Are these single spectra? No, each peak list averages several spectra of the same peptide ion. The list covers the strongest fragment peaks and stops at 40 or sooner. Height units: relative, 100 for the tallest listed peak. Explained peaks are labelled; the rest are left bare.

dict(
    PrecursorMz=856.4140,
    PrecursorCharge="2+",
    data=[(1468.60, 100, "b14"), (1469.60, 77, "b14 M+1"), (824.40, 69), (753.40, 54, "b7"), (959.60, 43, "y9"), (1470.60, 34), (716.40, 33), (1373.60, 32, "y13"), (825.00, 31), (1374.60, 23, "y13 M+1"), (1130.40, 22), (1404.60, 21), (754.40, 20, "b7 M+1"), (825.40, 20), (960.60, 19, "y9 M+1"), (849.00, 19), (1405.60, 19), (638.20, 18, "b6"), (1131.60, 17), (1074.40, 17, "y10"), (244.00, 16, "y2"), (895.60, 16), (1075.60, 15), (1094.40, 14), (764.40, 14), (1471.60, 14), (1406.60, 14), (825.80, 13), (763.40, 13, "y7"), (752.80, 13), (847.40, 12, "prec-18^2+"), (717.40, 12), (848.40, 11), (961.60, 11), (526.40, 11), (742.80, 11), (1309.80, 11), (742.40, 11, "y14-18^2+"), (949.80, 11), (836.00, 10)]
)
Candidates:
* LPQPSDDPVSLM(ox)GDPK (very likely, 90%)
Chemical formula: C73H118N18O27S
Calculated mass: 1710.8135 Da
Cleavages seen: 5 of 15
Order taken from the database: L1-Q3, P4-D6, P8-V9, S10-D14, P15-K16

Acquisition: Sample origin: Danio rerio. The fragments were produced by CID. Fragments were measured at unit resolution, so match them within 0.5 m/z.